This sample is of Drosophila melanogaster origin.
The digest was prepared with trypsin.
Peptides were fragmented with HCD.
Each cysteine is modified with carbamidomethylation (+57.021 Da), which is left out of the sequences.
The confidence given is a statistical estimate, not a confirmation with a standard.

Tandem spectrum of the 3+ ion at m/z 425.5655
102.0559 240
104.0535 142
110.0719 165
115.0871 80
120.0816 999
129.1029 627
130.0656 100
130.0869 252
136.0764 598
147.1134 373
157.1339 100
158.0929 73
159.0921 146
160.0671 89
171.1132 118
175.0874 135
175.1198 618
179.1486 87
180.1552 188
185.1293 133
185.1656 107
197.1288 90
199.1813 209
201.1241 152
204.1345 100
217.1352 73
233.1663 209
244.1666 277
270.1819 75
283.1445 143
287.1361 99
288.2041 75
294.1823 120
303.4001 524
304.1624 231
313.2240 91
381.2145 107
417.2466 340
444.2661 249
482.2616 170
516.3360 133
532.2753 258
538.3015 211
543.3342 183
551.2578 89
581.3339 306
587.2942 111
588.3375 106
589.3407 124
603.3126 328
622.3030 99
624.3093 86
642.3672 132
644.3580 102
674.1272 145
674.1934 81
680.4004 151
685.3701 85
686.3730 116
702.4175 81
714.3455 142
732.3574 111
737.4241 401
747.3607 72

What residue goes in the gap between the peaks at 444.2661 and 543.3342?
The difference is 99.0681, which corresponds to valine (V), residue mass 99.0684.

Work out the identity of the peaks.
102.0559 imm(E), 104.0535 imm(M), 158.0929 y1-NH3, 175.1198 y1, 287.1361 y2-NH3, 304.1624 y2, 313.2240 b3, 417.2466 y3, 444.2661 b4, 532.2753 y4, 543.3342 b5, 603.3126 y5, 714.3455 y6-H2O, 732.3574 y6

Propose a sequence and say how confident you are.
KLAMVEADLER - 99%
Probable co-eluting peptide: LGVVTSFK (2+, m/z 425.76): 147.1134 y1, 171.1132 b2, 270.1819 b3, 294.1823 y2, 381.2145 y3, 482.2616 y4, 581.3339 y5, 680.4004 y6, 737.4241 y7